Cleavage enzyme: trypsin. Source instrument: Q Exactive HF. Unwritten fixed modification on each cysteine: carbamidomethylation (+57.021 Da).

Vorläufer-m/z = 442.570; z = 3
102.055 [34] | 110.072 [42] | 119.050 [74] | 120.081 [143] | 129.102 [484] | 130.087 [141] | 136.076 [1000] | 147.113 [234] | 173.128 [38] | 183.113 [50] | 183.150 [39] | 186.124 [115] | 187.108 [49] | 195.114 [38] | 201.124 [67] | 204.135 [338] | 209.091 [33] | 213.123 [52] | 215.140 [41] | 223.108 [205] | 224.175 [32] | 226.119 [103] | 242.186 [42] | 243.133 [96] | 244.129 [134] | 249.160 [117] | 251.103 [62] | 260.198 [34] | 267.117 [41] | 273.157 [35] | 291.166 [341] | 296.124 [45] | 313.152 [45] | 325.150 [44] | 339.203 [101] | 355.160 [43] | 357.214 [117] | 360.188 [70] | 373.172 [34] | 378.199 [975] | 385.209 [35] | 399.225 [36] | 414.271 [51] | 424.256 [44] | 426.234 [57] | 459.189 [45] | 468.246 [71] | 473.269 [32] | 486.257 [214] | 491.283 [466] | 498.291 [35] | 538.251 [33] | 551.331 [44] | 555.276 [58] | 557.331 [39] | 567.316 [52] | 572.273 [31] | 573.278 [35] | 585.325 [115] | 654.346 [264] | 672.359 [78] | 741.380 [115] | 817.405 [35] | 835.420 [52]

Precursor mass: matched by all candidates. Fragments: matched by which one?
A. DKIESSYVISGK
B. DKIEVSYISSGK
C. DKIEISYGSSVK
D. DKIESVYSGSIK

B (DKIEVSYISSGK). Tally of matched b and y ions: 7 for A, 13 for B, 4 for C and 10 for D.

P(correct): 0.99
Labelled peaks: 136.076 -> Imm-Y; 378.199 -> y4; 129.102 -> y1-H2O; 491.283 -> y5; 291.166 -> y3; 204.135 -> y2; 654.346 -> y6; 147.113 -> y1; 486.257 -> b4; 223.108 -> int(SY-CO); 130.087 -> y1-NH3; 244.129 -> b2; 357.214 -> b3; 585.325 -> b5; 186.124 -> y2-H2O; 741.380 -> y7; 226.119 -> b2-H2O; 339.203 -> b3-H2O; 243.133 -> int(IE); 672.359 -> b6; 468.246 -> b4-H2O; 360.188 -> y4-H2O; 201.124 -> int(IS); 251.103 -> int(SY); 567.316 -> b5-H2O; 835.420 -> b7; 183.113 -> int(IS-H2O); 187.108 -> y2-NH3; 242.186 -> int(KI); 215.140 -> int(IE-CO); 557.331 -> a5; 173.128 -> int(IS-CO); 273.157 -> y3-H2O; 817.405 -> b7-H2O; 102.055 -> Imm-E; 473.269 -> y5-H2O